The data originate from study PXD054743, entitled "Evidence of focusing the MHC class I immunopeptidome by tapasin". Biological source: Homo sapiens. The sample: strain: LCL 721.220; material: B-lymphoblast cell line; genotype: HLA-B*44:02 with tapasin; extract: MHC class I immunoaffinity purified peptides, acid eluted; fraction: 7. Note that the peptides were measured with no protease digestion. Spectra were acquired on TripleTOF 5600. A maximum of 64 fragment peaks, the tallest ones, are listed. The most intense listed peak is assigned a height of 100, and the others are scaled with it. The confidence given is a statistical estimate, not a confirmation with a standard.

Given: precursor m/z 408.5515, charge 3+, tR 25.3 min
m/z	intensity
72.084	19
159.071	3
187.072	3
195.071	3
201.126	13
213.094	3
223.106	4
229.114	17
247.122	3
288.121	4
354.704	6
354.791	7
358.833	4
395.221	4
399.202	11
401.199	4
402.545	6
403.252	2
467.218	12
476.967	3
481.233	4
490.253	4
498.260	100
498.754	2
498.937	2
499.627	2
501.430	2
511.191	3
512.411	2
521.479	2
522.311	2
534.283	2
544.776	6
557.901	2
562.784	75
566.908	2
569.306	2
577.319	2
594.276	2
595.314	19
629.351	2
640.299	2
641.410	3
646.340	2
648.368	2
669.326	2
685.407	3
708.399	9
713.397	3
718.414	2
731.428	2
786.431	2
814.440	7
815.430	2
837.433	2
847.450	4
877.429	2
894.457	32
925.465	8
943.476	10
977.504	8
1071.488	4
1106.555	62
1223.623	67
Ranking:
1. VETGEIKREY (prob. 99%)
Elemental formula: C53H86N14O19; Monoisotopic mass: 1222.6194 Da; Precursor mass error: +10.9 ppm; Backbone bonds with an ion: 7 of 9; Order not fixed by the main ion series: R8-Y10
Peaks accounted for:
| m/z | ion |
|---|---|
| 201.126 | a2 |
| 229.114 | b2 |
| 354.704 | y5²⁺ |
| 401.199 | internal TGEI |
| 402.545 | prec-H2O³⁺ |
| 467.218 | y3 |
| 498.260 | y8²⁺ |
| 562.784 | y9²⁺ |
| 577.319 | y4-H2O |
| 595.314 | y4 |
| 708.399 | y5 |
| 837.433 | y6 |
| 877.429 | y7-NH3 |
| 894.457 | y7 |
| 977.504 | y8-H2O |
| 1106.555 | y9-H2O |